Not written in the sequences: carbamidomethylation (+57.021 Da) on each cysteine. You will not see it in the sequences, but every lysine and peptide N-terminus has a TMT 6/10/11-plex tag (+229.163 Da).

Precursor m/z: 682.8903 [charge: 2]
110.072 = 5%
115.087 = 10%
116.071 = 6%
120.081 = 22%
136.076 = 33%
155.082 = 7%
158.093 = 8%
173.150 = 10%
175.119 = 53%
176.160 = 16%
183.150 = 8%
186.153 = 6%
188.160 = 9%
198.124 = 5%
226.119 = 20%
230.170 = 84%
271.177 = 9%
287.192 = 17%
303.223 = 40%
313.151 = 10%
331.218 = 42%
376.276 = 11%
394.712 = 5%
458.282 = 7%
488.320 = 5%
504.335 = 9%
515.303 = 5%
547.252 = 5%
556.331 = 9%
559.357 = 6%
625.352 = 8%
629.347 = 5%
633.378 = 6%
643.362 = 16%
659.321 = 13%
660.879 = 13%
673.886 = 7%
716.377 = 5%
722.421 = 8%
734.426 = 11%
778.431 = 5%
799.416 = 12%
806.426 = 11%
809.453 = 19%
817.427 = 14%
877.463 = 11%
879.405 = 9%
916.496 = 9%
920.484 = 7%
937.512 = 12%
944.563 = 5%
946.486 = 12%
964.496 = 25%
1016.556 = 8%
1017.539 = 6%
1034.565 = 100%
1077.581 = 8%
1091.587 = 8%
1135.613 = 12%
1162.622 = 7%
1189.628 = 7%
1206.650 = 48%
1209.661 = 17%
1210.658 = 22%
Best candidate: TPQSYASLIR
Certainty: 99%
Modified residues: only the fixed ones; Elemental formula: C58[13C]4H102N15[15N]O18; Precursor mass error: -0.2 ppm; Share of listed intensity explained: 61%; Backbone bonds with an ion: 9 of 9; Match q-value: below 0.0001; Measured neutral mass: 1363.766 Da
Peak labels: immonium Y 136.08; y1-NH3 158.09; y1 175.12; internal-PQ-CO 198.12; internal-PQ 226.12; cleaved tag 230.17; y2-NH3 271.18; a1 303.22; internal-PQS 313.15; b1 331.22; y4 488.32; internal-PQSYA 547.25; b3 556.33; y5 559.36; b4-H2O 625.35; b4 643.36; parent-H2O(2+) 673.89; y6 722.42; a5 778.43; b5 806.43; y7 809.45; b6 877.46; y8-NH3 920.48; y8 937.51; b7-H2O 946.49; b7 964.50; y9-H2O 1016.56; y9-NH3 1017.54; y9 1034.57; b8 1077.58

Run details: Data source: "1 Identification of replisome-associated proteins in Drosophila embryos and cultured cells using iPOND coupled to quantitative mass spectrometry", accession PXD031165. Biological source: Drosophila melanogaster. Sample conditions: extract: iPOND streptavidin pull-down of EdU-labelled nascent chromatin; multiplexed conditions: EdU pulse and thymidine chase replicates. The peptides come from proteins digested with trypsin. Method used for fragmentation: HCD.